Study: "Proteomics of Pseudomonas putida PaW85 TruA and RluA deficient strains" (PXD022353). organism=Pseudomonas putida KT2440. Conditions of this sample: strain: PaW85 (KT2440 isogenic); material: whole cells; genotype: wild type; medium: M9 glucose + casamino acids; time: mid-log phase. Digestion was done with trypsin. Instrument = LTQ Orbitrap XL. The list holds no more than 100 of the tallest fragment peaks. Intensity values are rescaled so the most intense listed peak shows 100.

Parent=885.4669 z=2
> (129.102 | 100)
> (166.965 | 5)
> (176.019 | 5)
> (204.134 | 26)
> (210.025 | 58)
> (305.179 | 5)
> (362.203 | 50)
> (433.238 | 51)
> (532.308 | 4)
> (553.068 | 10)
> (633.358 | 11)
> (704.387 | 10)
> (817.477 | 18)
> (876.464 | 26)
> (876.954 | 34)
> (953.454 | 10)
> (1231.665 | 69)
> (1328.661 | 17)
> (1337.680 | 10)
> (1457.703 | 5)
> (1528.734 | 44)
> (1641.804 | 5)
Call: KLAEEN[Ammonia-loss]GIDLATVAGTGK 70%
Neutral mass: 1768.919 Da
Ion assignments:
- 204.134: y2 +GK
- 305.179: y3 +T
- 362.203: y4 +G
- 433.238: y5 +A
- 532.308: y6 +V
- 633.358: y7 +T
- 704.387: y8 +A
- 817.477: y9 +L
- 1328.661: y14
- 1457.703: y15 +E
- 1528.734: y16 +A
- 1641.804: y17 +L
- 953.454: b9
- 1337.680: b13
- 129.102: y1-H2O
- 876.464: prec-H2O^2+
- 876.954: prec-NH3^2+